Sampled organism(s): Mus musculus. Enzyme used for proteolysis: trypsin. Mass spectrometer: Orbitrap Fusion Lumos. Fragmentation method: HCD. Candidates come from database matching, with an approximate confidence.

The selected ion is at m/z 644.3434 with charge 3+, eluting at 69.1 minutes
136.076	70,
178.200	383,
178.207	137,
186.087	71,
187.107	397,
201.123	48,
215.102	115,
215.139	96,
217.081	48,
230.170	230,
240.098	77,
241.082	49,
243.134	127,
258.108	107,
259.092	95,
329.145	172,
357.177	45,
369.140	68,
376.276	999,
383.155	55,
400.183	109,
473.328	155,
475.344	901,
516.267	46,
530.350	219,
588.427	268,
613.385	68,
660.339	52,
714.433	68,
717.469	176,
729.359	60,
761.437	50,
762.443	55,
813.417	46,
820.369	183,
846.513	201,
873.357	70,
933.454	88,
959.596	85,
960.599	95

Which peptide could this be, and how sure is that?
DVNASEEQVLEEIVK(+229.16) (99%)

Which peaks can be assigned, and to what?
internal NA	186.087
a2	187.107
b2	215.102
internal LE-CO	215.139
internal SE	217.081
tag ion	230.170
internal EQ-H2O	240.098
internal EE-H2O	241.082
internal LE	243.134
internal EQ	258.108
internal EE	259.092
b3	329.145
internal EQV	357.177
y1	376.276
b4-NH3	383.155
b4	400.183
y2	475.344
y3	588.427
y4	717.469
y5	846.513
b8	873.357
y6	959.596
y6 M+1	960.599

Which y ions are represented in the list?
y1, y2, y3, y4, y5 and y6.